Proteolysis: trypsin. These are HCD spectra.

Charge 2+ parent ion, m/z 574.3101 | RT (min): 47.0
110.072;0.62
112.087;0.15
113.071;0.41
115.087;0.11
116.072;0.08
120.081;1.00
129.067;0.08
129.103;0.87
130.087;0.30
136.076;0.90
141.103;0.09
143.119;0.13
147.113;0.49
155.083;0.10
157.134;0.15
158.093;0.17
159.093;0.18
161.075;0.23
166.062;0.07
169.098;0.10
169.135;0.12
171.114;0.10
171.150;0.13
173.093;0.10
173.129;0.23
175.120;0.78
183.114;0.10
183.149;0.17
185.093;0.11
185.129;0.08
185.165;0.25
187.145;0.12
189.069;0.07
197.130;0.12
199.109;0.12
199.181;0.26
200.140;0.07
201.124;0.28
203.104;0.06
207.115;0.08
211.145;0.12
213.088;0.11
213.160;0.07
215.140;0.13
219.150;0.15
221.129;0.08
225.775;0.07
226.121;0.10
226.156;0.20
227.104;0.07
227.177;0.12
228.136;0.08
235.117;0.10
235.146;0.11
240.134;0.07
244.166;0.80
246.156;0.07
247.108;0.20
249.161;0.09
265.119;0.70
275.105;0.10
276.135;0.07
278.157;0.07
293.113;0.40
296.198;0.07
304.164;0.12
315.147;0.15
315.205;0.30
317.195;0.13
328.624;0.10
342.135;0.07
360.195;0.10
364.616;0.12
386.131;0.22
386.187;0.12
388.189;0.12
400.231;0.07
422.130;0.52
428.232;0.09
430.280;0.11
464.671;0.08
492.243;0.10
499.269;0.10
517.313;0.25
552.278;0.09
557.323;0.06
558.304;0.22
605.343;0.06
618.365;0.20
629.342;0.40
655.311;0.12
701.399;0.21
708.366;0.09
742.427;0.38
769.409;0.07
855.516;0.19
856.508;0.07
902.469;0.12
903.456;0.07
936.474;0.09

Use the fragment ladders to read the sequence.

Charge 2+ and m/z 574.3101 put the neutral mass of the precursor at 1146.606 Da.

Reading from the C-terminal end, the y series starts at water plus a proton (19.018):
y1 147.113: +128.095 = K
y2 244.166: +97.053 = P
y3 315.205: +71.039 = A
y5 558.304: +243.099 = a gap that fits D + Q, or E + N, or G + W (order open)
y6 629.342: +71.038 = A
y7 742.427: +113.085 = L/I
y8 855.516: +113.089 = L/I
Delta (MH+ - last y): 292.10 = a gap that fits E + Y (order open)

That gives <gap 292.10>LLA<gap 243.099>APK; these steps do not settle the rest. Read L as L or I.

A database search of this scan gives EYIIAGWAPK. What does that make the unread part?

Gap 292.10 -> EY (292.106)
Gap 243.099 -> GW (243.101)
Whole peptide: calculated 1146.607 Da, measured 1146.606.

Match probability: 0.99
Peak annotations:
- 147.113: y_1
- 244.166: y_2
- 315.205: y_3
- 558.304: y_5
- 629.342: y_6
- 742.427: y_7
- 855.516: y_8
- 293.113: b_2
- 129.103: y_1-18
- 130.087: y_1-17
- 226.156: y_2-18
- 275.105: b_2-18
- 388.189: b_3-18
- 265.119: a_2
- 315.147: internal-AGW
- 428.232: internal-IAGW
- 136.076: imm(Y)
- 159.093: imm(W)